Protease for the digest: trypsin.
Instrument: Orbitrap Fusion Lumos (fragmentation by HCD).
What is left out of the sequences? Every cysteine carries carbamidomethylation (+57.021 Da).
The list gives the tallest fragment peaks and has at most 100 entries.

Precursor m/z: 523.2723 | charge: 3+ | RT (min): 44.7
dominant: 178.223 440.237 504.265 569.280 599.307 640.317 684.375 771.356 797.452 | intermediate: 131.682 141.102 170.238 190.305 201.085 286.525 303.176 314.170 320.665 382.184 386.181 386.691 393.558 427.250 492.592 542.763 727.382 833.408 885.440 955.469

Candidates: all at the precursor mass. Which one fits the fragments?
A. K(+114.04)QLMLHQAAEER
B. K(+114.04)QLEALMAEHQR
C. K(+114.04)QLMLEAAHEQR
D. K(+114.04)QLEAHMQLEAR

B - K(+114.04)QLEALMAEHQR.

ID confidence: 99%
Identified fragments:
- 303.18: y2
- 314.17: int(LEA)
- 320.67: y5 2+
- 386.18: y6 2+
- 440.24: y3
- 542.76: y9 2+
- 569.28: y4
- 599.31: y10 2+
- 640.32: y5
- 684.38: b5
- 771.36: y6
- 797.45: b6
- 955.47: y8